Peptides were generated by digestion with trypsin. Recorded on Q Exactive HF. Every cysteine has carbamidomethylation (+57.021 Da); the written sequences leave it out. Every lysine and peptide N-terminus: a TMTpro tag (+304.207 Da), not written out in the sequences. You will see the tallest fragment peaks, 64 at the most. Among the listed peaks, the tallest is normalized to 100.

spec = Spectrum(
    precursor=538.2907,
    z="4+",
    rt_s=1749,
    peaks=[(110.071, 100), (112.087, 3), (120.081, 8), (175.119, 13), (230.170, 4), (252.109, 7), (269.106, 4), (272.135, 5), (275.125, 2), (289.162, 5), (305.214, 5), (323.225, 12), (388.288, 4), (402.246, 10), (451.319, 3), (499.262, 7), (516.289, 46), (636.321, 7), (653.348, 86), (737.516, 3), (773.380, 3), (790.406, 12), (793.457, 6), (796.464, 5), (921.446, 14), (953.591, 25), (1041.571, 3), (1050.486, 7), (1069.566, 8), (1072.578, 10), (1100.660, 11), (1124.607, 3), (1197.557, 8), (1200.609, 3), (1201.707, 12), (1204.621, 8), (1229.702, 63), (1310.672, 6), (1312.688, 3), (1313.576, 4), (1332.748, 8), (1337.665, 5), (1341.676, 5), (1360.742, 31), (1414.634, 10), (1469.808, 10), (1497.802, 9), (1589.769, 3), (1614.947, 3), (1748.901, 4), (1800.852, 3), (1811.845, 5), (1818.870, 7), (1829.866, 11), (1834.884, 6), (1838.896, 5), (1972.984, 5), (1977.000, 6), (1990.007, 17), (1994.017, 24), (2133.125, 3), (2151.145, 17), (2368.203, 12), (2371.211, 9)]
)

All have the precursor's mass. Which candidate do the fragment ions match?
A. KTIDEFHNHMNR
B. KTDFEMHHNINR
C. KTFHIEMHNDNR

B; KTDFEMHHNINR. Ion matches (b and y): 3 for A, 16 for B and 3 for C.

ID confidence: 0.99
Matched peaks:
y1 +R 175.12
y2 +N 289.16
y3 +I 402.25
y4 +N 516.29
y5 +H 653.35
y6 +H 790.41
y7 +M 921.45
y8 +E 1050.49
y9 +F 1197.56
b1 +K 737.52
b3 +TD 953.59
b4 +F 1100.66
b5 +E 1229.70
b6 +M 1360.74
b7 +H 1497.80
b9 +HN 1748.90
y2-NH3 272.14
y4-NH3 499.26
y5-NH3 636.32
y6-NH3 773.38
a5 1201.71
a6 1332.75
a7 1469.81
HN internal 252.11
MH internal 269.11
HH internal 275.13
immonium H 110.07
immonium R-NH3 112.09
immonium F 120.08
tag ion 305.21